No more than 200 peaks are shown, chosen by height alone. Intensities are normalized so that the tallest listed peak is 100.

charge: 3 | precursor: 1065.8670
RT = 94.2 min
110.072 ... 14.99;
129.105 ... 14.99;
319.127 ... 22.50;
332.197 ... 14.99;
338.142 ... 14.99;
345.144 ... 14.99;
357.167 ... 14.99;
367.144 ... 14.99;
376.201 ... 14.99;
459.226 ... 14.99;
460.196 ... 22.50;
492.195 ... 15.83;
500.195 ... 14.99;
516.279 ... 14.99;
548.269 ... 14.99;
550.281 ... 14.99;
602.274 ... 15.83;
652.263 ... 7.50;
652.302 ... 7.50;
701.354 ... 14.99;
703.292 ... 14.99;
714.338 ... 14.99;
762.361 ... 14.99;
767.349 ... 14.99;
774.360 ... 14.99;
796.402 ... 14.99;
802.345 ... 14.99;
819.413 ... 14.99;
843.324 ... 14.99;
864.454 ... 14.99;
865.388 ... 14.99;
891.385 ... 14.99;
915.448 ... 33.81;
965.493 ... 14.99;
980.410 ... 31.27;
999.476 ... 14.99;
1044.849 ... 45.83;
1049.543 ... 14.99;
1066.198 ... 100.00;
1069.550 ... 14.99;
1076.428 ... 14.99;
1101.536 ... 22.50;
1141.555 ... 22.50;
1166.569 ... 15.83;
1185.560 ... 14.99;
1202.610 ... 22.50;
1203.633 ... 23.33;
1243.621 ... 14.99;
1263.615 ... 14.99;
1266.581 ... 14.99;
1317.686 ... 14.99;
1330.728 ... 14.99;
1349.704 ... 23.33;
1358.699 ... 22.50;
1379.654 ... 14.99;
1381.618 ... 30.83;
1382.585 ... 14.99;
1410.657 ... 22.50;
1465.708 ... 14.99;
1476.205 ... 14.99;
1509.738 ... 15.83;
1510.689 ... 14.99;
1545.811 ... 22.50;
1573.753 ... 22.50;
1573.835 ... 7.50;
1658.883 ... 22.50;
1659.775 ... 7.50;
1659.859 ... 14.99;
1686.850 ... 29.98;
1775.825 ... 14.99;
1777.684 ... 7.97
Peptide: AIFEEELRELQSQIKDTSVIVEM[Oxidation]DNSR
Reliability: uncertain
Runners-up: none
Measured neutral mass: 3194.579 Da
Peak annotations:
b3+: 332.197
y3+: 376.201
b9-H2O++: 550.281
y8-CH4SO+: 915.448
b16++: 965.493
y11+: 1266.581
b11+: 1358.699
y12+: 1381.618
y13+: 1509.738
b13+: 1573.753
b14+: 1686.850

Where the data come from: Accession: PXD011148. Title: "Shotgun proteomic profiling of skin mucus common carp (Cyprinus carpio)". This one is from Cyprinus carpio. Conditions of this sample: material: skin mucus; treatment: Ichthyophthirius multifiliis exposure by cohabitation; time: 9 days post-exposure; group: exposed 9 days. Protein cleavage by trypsin. MS instrument: TripleTOF 5600.